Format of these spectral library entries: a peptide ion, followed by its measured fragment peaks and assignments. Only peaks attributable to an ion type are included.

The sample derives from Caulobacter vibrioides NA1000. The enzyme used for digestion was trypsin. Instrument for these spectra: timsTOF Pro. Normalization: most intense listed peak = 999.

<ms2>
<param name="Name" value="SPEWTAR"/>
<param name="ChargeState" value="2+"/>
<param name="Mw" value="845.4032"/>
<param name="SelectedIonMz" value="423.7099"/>
<mz_array>246.152 314.133 347.202 380.194 500.208 514.228 515.273 533.284 644.319 645.307 662.326 742.351 759.372</mz_array>
<intensity_array>40 110 25 49 38 37 74 680 218 35 999 49 189</intensity_array>
<ann>"y2" "b3" "y3" "y6++" "b4" "PEWT internal" "y4-H2O" "y4" "y5-H2O" "y5-NH3" "y5" "y6-NH3" "y6"</ann>
</ms2>
Reliability: 99%

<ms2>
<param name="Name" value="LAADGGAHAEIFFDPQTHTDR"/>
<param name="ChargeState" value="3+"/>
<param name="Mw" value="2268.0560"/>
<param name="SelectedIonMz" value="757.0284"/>
<mz_array>391.197 419.203 485.224 528.262 629.299 854.413 857.407 969.446 1006.495 1007.464 1078.492 1116.513 1397.671 1898.877 2084.932 2155.997</mz_array>
<intensity_array>172 51 124 41 226 999 160 186 92 112 85 83 124 128 261 162</intensity_array>
<ann>"y3" "y7-NH3++" "y8++" "y4" "y5" "y7" "y14++" "y8" "b11" "y18++" "y20++" "y9" "b14-H2O" "y17" "y19" "y20"</ann>
</ms2>
Reliability: 99%

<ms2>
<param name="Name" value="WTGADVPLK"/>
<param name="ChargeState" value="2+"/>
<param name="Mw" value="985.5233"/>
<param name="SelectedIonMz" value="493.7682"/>
<mz_array>244.091 260.137 260.194 286.141 288.135 339.242 343.161 345.140 345.161 357.250 425.243 456.317 571.343 642.385 699.404 782.448 800.452</mz_array>
<intensity_array>42 41 81 43 69 56 116 73 34 999 84 292 70 65 827 52 593</intensity_array>
<ann>"GAD internal" "a2" "y2" "ADV internal" "b2" "y3-H2O" "GADV internal" "TGAD internal" "b3" "y3" "DVPL internal" "y4" "y5" "y6" "y7" "y8-H2O" "y8"</ann>
</ms2>
Reliability: 99%